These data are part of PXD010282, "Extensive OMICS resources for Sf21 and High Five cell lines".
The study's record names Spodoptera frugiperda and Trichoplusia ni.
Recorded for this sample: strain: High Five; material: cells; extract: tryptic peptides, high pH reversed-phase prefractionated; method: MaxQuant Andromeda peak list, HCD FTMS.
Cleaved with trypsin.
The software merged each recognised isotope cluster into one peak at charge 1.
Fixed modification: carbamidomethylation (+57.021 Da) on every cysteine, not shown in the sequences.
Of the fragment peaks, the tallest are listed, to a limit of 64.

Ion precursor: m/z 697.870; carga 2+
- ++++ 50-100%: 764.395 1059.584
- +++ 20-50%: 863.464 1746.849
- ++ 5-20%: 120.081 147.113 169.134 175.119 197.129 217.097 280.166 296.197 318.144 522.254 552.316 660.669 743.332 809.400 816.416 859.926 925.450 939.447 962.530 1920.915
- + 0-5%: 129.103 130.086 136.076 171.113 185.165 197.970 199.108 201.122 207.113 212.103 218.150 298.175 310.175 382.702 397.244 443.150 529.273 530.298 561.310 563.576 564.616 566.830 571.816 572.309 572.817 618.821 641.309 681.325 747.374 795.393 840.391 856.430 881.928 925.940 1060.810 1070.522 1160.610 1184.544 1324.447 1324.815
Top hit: FSTPVVPDYTLR (99%)
Intensity explained: 68%
Bonds covered: 6 of 11
Organism: Trichoplusia ni
Neutral mass: 1393.725 Da
Stretches of unproven order: F1-T3, P7-D8, Y9-L11
Assigned peaks:
  764.395 y(6)
  1059.584 y(9)
  863.464 y(7)
  197.129 internal PV
  552.316 y(4)
  169.134 internal PV-CO
  280.166 internal TPV-H2O
  962.530 y(8)
  296.197 internal PVV
  120.081 imm F
  217.097 b(2)-H2O
  318.144 b(3)-H2O
  175.119 y(1)
  382.702 y(6)++
  298.175 internal TPV
  136.076 imm Y
  530.298 y(9)++
  571.816 y(10)-H2O++
  747.374 y(6)-NH3
  199.108 internal TP
  397.244 internal TPVV
  572.309 y(10)-NH3++
  207.113 a(2)
  171.113 internal TP-CO